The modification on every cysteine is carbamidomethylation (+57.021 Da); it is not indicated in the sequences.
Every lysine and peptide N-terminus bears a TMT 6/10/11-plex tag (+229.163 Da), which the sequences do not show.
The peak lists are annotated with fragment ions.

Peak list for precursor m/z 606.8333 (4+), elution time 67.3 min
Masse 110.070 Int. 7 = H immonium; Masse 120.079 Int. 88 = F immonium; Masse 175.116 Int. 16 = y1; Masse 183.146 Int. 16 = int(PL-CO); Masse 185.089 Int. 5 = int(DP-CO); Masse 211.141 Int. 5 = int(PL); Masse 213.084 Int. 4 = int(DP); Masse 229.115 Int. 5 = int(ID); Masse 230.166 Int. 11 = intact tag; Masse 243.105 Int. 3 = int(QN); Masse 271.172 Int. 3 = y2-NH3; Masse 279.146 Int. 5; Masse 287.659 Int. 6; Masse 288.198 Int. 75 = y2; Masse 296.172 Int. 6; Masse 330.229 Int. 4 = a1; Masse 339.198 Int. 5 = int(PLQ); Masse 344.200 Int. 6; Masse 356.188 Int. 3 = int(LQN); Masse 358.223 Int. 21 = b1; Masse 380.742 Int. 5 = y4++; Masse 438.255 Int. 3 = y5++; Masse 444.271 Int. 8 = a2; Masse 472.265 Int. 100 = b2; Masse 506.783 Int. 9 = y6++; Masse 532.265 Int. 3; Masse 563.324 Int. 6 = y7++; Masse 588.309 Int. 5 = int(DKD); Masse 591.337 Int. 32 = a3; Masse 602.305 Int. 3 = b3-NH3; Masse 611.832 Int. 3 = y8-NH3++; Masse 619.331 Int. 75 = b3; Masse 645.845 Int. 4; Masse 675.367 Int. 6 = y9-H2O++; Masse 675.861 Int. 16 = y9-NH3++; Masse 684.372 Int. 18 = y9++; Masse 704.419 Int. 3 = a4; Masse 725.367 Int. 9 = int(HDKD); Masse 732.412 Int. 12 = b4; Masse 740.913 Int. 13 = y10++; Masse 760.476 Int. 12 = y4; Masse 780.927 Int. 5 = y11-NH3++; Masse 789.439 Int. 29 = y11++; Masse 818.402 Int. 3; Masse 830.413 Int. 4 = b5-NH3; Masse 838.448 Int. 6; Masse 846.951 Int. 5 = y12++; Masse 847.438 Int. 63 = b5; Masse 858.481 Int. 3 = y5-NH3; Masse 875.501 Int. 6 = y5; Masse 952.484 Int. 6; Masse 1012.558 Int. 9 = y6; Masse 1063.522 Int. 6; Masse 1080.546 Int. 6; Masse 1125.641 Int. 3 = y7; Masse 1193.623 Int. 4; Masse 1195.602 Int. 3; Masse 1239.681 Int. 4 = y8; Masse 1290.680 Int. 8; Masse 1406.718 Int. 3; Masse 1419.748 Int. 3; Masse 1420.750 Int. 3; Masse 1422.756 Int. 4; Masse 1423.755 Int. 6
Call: QNFIDPLQNLHDKDLR
Confidence in the match: very high
Molecular formula: C102[13C]8H176N28[15N]2O31; Calculated mass: 2423.3327 Da; Precursor error: -11.8 ppm; Matched intensity: 89%; Bonds covered: 14 of 15; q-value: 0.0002; Neutral mass: 2423.304 Da

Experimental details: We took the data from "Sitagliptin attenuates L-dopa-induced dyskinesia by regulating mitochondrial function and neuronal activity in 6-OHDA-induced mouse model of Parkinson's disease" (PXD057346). Organism(s): Mus musculus. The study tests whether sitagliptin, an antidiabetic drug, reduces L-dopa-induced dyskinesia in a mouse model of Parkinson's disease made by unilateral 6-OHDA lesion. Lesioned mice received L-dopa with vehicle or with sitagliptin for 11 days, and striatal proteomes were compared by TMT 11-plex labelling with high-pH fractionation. Recorded for this sample: run type: fraction series; material: striatum; mixed conditions: vehicle + L-dopa and sitagliptin + L-dopa; fraction: fraction 07. Proteins were digested with trypsin. Acquired on Orbitrap Exploris 240 with HCD.